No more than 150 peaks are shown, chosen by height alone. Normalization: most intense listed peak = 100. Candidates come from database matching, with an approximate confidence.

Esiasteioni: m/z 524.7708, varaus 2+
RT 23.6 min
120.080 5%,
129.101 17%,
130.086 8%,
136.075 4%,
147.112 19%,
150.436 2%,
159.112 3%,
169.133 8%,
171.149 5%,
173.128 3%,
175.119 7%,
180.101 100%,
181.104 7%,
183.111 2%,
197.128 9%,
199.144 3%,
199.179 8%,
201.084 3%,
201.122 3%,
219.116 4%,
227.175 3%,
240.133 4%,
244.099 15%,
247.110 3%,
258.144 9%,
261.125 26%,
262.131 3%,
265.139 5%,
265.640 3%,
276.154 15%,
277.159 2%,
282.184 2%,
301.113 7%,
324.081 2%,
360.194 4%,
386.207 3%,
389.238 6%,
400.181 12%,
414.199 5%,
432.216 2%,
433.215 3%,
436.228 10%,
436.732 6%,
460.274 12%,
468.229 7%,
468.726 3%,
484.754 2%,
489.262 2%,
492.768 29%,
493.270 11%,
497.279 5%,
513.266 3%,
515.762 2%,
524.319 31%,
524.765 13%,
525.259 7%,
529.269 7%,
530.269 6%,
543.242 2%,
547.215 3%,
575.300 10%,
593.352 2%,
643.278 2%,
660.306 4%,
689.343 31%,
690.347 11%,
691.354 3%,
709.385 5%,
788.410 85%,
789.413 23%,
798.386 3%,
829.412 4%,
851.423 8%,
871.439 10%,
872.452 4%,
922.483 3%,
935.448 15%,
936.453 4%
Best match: LM(+15.99)VNDAIEK (very strong, 99%)
Chemical formula: C44H77N11O16S
Precursor error: +0.0 ppm
Intensity explained: 57%
Species: Caenorhabditis elegans
Order not fixed by the main ion series: none
Peak identities: 129.101 [y1-H2O] | 130.086 [y1-NH3] | 147.112 [y1] | 197.128 [b2-CH4SO] | 219.116 [int. M(+15.99)V-CO] | 247.110 [int. M(+15.99)V] | 258.144 [y2-H2O] | 261.125 [b2] | 262.131 [b2 iso1] | 276.154 [y2] | 277.159 [y2 iso1] | 301.113 [int. NDA] | 360.194 [b3] | 389.238 [y3] | 400.181 [int. VNDA] | 414.199 [int. NDAI] | 436.228 [y8-CH4SO^2] | 436.732 [y8-CH4SO^2 iso1] | 460.274 [y4] | 468.229 [y8^2] | 492.768 [parent-CH4SO^2] | 493.270 [parent-CH4SO^2 iso1] | 515.762 [parent-H2O^2] | 524.765 [parent^2] | 575.300 [y5] | 643.278 [b6-NH3] | 689.343 [y6] | 690.347 [y6 iso1] | 691.354 [y6 iso2] | 709.385 [b7-CH4SO] | 788.410 [y7] | 789.413 [y7 iso1] | 935.448 [y8] | 936.453 [y8 iso1]

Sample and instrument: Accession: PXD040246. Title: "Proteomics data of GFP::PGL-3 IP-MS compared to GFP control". The biological material was derived from Caenorhabditis elegans. The sample: material: embryos; treatment: heat stress (26 °C); extract: GFP-Trap immunoprecipitation. The peptides come from proteins digested with trypsin. Spectra were acquired by HCD fragmentation; the instrument was Orbitrap Exploris 480.